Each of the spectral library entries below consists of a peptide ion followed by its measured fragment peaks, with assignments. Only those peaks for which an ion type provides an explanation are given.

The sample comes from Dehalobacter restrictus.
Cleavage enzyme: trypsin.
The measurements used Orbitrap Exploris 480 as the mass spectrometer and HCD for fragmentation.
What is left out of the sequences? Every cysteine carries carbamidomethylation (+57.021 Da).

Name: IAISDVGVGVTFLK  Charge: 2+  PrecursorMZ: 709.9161
1305.7399(12) "y13"
1234.7041(25) "y12"
1121.6195(94) "y11"
1103.6074(6) "y11-H2O"
1034.5875(33) "y10"
919.5601(34) "y9"
820.4921(86) "y8"
763.4702(16) "y7"
664.4023(50) "y6"
646.3907(3) "y6-H2O"
607.3800(6) "y5"
508.3126(33) "y4"
500.2714(6) "b5"
490.3021(3) "y4-H2O"
482.2601(5) "b5-H2O"
415.2170(4) "internal-ISDV"
407.2654(15) "y3"
405.2136(4) "internal-GVTF"
385.2444(4) "b4"
359.1563(6) "internal-SDVG"
316.1504(19) "internal-ISD"
313.1875(3) "internal-VGVG"
302.1348(7) "internal-SDV"
298.2123(10) "b3"
298.1396(9) "internal-ISD-H2O"
272.1611(6) "internal-AIS"
260.1972(11) "y2"
258.1452(3) "internal-GVT"
254.1503(2) "internal-AIS-H2O"
249.1245(3) "internal-TF"
201.1234(13) "internal-IS"
185.1284(100) "b2"
183.1130(2) "internal-IS-H2O"
173.1285(7) "internal-IS-CO"
157.1335(53) "a2"
147.1127(10) "y1"
130.0861(4) "y1-NH3"
129.1022(6) "y1-H2O"
Reliability: 0.99

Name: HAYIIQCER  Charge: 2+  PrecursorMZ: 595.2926
1052.5186(56) "y8"
1035.4974(1) "y8-NH3"
981.4814(88) "y7"
964.4568(3) "y7-NH3"
818.4183(29) "y6"
705.3342(26) "y5"
688.3088(2) "y5-NH3"
598.3331(2) "b5"
592.2505(9) "y4"
586.2830(6) "p-H2O++"
575.2238(4) "y4-NH3"
485.2509(7) "b4"
464.1916(3) "y3"
457.2540(3) "a4"
447.1649(5) "y3-NH3"
372.1666(16) "b3"
354.1561(21) "b3-H2O"
348.1917(3) "internal-AYI"
287.1356(2) "y2-NH3"
277.1553(2) "internal-YI"
249.1602(1) "internal-YI-CO"
242.1503(1) "internal-IQ"
235.1080(2) "internal-AY"
209.1033(75) "b2"
207.1127(1) "internal-AY-CO"
181.1083(43) "a2"
175.1189(14) "y1"
158.0922(2) "y1-NH3"
136.0759(2) "imm Y"
112.0869(1) "imm R-NH3"
110.0711(100) "imm H"
Reliability: 0.99

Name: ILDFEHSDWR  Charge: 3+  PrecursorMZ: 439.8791
1091.4523(4) "y8"
976.4268(8) "y7"
829.3576(18) "y6"
811.3470(3) "y6-H2O"
700.3157(36) "y5"
683.2951(2) "y5-NH3"
682.3055(3) "y5-H2O"
602.7724(10) "y9++"
593.7672(2) "y9-H2O++"
563.2567(28) "y4"
546.2303(19) "y8++"
545.2462(2) "y4-H2O"
537.7223(3) "y8-NH3++"
537.2234(3) "y8-H2O++"
529.2043(5) "internal-DFEH"
501.2083(4) "internal-FEHS"
488.7170(10) "y7++"
479.7112(1) "y7-H2O++"
476.2255(4) "y3"
469.1679(3) "internal-EHSD"
415.1822(4) "y6++"
414.1768(3) "internal-FEH"
406.1782(8) "y6-H2O++"
392.1445(2) "internal-DFE"
376.1867(3) "internal-LDF"
361.1983(100) "y2"
350.6618(23) "y5++"
344.1717(4) "y2-NH3"
341.6564(6) "y5-H2O++"
340.1253(10) "internal-HSD"
322.1146(2) "internal-HSD-H2O"
277.1183(3) "internal-FE"
267.1090(5) "internal-EH"
263.1032(8) "internal-DF"
249.1230(3) "internal-FE-CO"
249.0988(3) "internal-EH-H2O"
239.1141(1) "internal-EH-CO"
235.1080(27) "internal-DF-CO"
229.1187(9) "internal-LD"
227.1755(4) "b2"
225.0985(2) "internal-HS"
201.1234(6) "internal-LD-CO"
199.1806(26) "a2"
175.1190(10) "y1"
159.0916(2) "imm W"
158.0927(2) "y1-NH3"
120.0807(24) "imm F"
112.0869(1) "imm R-NH3"
110.0712(25) "imm H"
Reliability: 0.99

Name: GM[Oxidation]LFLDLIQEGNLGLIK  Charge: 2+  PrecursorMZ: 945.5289
1425.8302(38) "y13"
1312.7488(55) "y12"
1197.7161(34) "y11"
1084.6388(52) "y10"
971.5505(35) "y9"
954.5256(27) "y9-NH3"
843.4935(38) "y8"
714.4503(27) "y7"
465.2190(27) "b4"
430.3047(24) "y4"
318.1481(77) "b3"
205.0644(100) "b2"
147.1128(37) "y1"
130.0869(22) "y1-NH3"
129.1023(61) "y1-H2O"
120.0807(96) "imm F"
Reliability: 0.99